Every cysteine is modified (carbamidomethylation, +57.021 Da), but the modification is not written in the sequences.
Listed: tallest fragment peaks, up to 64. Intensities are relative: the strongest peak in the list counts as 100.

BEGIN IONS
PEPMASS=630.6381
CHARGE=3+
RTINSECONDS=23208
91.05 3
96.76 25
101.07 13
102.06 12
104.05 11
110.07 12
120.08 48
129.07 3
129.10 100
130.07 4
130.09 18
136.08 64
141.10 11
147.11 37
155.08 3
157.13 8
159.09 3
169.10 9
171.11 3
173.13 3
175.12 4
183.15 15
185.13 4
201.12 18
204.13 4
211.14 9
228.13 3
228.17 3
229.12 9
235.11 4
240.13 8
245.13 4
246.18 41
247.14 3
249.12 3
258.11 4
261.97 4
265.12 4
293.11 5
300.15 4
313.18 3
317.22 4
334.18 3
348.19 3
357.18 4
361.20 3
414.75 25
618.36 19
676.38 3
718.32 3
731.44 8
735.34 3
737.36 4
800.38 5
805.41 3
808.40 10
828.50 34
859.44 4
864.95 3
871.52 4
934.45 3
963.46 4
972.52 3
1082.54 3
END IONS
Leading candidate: KYEMEKFEEMIADVK
Conf.: 0.99
Molecular formula: C84H132N18O27S2
Mass error: -1.4 ppm
Cleavages seen: 7 of 14
Neutral mass: 1888.892 Da
Ions assigned:
102.06: imm. E
104.05: imm. M
120.08: imm. F
129.10: y1-H2O
130.09: y1-NH3
136.08: imm. Y
147.11: y1
228.17: y2-H2O
246.18: y2
300.15: internal IAD
361.20: y3
676.38: y6
735.34: y12(2+)
805.41: y7
934.45: y8
Likely co-fragmented peptide: DIQKWEYVPLGPFLGK, 3+, precursor 630.68. Ions: y2 204.13, b2 229.12, y3 317.22, b3 357.18, y6 618.36, y7 731.44, y8 828.50, b7 963.46

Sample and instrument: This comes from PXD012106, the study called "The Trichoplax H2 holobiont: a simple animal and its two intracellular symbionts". The sample was obtained from Trichoplax sp. H2. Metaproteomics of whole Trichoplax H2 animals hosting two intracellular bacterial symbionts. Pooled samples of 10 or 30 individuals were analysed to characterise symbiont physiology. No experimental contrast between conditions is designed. Recorded for this sample: material: whole animals. Peptides were produced with trypsin as the protease. The measurements used Q Exactive as the mass spectrometer and HCD for fragmentation.